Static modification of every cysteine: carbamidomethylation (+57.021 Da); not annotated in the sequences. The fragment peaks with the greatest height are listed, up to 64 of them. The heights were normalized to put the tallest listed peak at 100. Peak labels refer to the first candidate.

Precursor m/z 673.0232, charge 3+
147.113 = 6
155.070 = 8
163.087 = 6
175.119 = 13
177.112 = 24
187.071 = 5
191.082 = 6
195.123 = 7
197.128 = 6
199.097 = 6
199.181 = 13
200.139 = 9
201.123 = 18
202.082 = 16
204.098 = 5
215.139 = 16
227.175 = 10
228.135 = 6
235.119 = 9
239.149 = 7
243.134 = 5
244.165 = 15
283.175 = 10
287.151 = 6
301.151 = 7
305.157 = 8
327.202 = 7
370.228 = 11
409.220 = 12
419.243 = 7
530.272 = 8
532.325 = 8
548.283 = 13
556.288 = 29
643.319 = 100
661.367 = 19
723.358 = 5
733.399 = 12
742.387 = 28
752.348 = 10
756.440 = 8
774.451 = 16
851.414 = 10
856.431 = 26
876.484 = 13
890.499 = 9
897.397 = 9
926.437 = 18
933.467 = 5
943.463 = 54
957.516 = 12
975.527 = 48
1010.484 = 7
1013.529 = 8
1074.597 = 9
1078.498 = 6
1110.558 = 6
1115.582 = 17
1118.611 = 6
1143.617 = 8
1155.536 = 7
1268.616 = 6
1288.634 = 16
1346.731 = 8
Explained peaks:
175.119 → y_1
199.181 → internal LI-CO
201.123 → internal IS
202.082 → internal SN
215.139 → a_2
227.175 → internal LI
235.119 → internal PH
243.134 → b_2
301.151 → internal VSN
409.220 → y_3
419.243 → internal LPHA
530.272 → b_5-H2O
532.325 → internal PHALI
548.283 → b_5
556.288 → y_4
643.319 → y_5
661.367 → b_6
742.387 → y_6
756.440 → b_7-H2O
774.451 → b_7
856.431 → y_7
926.437 → y_8-NH3
943.463 → y_8
957.516 → b_10-H2O
975.527 → b_10
1074.597 → b_11
1143.617 → b_12-H2O
Proposed peptide: ELPHALISGGVSNVSFSFR (very strong)
Mods: none
Calculated monoisotopic mass: 2016.0429 Da
Matched intensity: 63%
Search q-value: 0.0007
Precursor neutral mass: 2016.048 Da

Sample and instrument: Protease: trypsin. What were the spectra measured on? Q Exactive. Peaks come from MaxQuant's processed lists, in which most multiply charged fragments are given as 1+.